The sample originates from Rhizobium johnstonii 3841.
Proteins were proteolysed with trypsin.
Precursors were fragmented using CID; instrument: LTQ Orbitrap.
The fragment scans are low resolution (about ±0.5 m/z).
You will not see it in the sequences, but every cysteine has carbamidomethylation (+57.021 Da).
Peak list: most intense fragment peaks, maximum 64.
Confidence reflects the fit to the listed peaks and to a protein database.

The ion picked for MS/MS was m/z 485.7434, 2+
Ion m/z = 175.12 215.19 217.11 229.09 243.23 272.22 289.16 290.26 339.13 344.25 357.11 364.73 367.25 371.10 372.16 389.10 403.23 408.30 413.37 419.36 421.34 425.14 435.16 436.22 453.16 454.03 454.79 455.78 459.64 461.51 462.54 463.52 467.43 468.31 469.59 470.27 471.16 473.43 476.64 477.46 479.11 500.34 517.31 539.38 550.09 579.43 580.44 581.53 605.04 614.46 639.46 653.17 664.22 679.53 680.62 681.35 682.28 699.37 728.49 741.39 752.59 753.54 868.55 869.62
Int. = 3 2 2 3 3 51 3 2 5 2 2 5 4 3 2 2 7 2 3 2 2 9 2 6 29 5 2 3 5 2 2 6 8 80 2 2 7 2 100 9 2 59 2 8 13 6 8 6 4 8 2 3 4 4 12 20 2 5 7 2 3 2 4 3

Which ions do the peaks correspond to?
mz,ion
175.12,y1
215.19,a2
243.23,b2
272.22,y2
339.13,b3-H2O
403.23,y3
453.16,b4-H2O
454.03,b4-H2O iso1
476.64,prec-H2O²⁺
500.34,y4
614.46,y5
681.35,b6-H2O
699.37,b6
728.49,y6

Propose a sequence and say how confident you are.
ELNNPMPR
Confidence: 99%